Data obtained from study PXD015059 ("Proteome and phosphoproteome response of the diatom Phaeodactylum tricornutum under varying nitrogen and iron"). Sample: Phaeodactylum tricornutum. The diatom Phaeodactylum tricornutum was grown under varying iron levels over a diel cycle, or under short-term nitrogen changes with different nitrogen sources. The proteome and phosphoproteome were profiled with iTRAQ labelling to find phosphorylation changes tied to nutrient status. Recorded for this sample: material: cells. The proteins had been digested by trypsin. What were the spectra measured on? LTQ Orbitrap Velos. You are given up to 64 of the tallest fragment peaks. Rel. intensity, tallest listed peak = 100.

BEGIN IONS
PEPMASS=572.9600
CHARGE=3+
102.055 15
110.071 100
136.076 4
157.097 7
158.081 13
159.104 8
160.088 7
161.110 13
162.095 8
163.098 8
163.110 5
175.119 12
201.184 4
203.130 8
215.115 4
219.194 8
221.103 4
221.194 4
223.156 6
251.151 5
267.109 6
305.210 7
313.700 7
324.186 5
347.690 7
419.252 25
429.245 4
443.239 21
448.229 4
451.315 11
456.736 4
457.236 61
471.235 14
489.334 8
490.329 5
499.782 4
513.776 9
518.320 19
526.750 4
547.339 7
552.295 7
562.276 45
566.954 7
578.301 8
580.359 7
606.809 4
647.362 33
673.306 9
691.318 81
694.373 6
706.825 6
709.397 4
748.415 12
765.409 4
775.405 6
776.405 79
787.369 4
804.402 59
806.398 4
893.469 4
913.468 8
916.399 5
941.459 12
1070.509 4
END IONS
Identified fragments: 175.119 y1; 562.276 y6; 691.318 y7; 804.402 y8; 941.459 y9; 471.235 y9^2; 1070.509 y10; 419.252 b1; 518.320 b2; 647.362 b3; 776.405 b4; 913.468 b5; 457.236 b5^2; 513.776 b6^2; 578.301 b7^2; 606.809 b8^2; 215.115 y2-17; 673.306 y7-18; 787.369 y8-17; 526.750 y10-18^2; 448.229 b5-18^2; 490.329 a2; 748.415 a4; 566.954 prec-18^3; 223.156 HL-28 internal; 251.151 HL internal; 267.109 EH internal; 102.055 Imm-E; 110.071 Imm-H; 305.210 cleaved tag
Best match: (itraq8)-NVEEHLEGCGLGR
Estimated confidence: 0.99
Runners-up: none close
Mods: an iTRAQ 8-plex tag on the N-terminus; Elemental formula: C64[13C]7H117N22[15N]O24S; Intensity explained: 74%; Cleavages seen: 9 of 12; Observed mass: 1715.858 Da